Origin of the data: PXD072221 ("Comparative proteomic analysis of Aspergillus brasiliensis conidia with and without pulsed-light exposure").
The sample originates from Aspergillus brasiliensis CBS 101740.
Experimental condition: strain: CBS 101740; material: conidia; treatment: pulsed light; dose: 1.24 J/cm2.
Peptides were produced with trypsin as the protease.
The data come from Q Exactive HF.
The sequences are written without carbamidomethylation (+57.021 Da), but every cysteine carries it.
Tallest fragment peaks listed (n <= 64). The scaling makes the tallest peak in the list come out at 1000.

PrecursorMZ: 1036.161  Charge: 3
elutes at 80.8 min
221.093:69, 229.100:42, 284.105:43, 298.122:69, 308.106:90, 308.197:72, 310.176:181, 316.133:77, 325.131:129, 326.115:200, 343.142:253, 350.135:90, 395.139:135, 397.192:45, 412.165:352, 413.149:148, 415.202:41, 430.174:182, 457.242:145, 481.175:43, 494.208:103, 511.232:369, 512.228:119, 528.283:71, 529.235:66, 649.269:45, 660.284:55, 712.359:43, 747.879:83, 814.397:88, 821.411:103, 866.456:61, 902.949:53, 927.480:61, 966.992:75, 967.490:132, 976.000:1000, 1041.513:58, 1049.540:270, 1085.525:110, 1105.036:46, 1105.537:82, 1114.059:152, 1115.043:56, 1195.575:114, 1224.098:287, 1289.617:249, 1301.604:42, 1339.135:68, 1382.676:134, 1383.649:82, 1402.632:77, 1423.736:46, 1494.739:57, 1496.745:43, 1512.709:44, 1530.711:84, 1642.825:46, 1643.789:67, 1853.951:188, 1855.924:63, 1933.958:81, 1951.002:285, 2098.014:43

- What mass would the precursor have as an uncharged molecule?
  Take the m/z, subtract 1.00728, multiply what remains by 3, and you get 3105.461 Da.

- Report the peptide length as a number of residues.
  Length: 27 residues.

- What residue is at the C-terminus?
  Lysine, i.e. K.

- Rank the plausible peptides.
  NPMSVMGYEFPPLLQTTDRDSAQAFYK
Match confidence: 99%

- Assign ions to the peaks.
  976.000 is y(17)++, 511.232 is b(5)-H2O, 412.165 is b(4)-H2O, 1224.098 is y(21)++, 1951.002 is y(17), 1049.540 is y(18)++, 343.142 is b(3), 1289.617 is y(22)++, 326.115 is b(3)-NH3, 1853.951 is y(16), 430.174 is b(4), 310.176 is y(2), 1114.059 is y(19)++, 413.149 is b(4)-NH3, 457.242 is y(3), 1382.676 is y(24)++, 967.490 is y(17)-NH3++, 325.131 is b(3)-H2O, 1195.575 is y(20)++, 1085.525 is y(9), 350.135 is int. GYE, 814.397 is y(7), 1530.711 is y(13), 1105.537 is y(19)-NH3++, 1933.958 is y(17)-NH3, 316.133 is int. PMS, 1402.632 is y(12), 966.992 is y(17)-H2O++, 308.197 is int. PPL, 528.283 is y(4), 221.093 is int. GY, 298.122 is int. PMS-H2O, 1339.135 is y(23)++, 1643.789 is y(14), 529.235 is b(5), 927.480 is y(16)++, 660.284 is b(6), 1105.036 is y(19)-H2O++, 1512.709 is y(13)-H2O, 481.175 is int. MGYE, 229.100 is int. PM, 1301.604 is y(11), 415.202 is int. PMSV

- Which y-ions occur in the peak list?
  y2, y3, y4, y7, y9, y11, y12, y13, y14, y16, y17, y18, y19, y20, y21, y22, y23 and y24.

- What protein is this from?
  Peptidase metallopeptidase domain-containing protein (ASPBRDRAFT_36076, A0A1L9UZ32), residues 230 to 256.

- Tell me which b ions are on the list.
  b3, b4, b5 and b6.